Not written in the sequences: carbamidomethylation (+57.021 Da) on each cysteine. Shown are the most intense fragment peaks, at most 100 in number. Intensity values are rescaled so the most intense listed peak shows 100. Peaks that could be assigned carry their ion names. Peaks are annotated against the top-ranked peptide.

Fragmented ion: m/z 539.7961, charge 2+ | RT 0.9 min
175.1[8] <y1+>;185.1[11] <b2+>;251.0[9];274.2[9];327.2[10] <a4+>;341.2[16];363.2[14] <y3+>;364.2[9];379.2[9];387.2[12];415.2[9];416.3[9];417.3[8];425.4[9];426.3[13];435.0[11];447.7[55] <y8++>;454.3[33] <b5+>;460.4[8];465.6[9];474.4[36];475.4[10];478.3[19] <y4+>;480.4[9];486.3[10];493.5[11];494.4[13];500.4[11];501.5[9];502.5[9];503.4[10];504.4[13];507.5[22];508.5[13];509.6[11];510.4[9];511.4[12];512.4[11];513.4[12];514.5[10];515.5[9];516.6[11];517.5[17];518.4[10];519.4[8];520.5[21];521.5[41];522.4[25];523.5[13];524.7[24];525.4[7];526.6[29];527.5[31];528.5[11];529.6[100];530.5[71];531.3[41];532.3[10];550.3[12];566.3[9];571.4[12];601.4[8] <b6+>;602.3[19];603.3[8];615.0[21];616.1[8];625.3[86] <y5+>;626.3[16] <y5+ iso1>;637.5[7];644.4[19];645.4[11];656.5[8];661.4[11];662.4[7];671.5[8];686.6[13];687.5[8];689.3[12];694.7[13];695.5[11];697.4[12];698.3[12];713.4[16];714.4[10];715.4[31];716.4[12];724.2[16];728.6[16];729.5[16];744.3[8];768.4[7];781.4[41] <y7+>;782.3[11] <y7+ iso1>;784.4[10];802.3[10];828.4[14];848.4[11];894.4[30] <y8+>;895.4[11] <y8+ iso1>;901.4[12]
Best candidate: IALGVFDSTR (99%)
Formula: C48H79N13O15
Monoisotopic mass: 1077.5819 Da
Precursor error: -3.9 ppm
Intensity explained: 21%
Backbone bonds with an ion: 6 of 9
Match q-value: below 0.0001
Measured neutral mass: 1077.578 Da

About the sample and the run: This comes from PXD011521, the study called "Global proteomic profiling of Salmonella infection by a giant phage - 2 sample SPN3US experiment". Digestion enzyme: trypsin. Tandem mass spectra were obtained on LTQ Orbitrap Velos. MS2 resolution: low (0.5 m/z tolerance).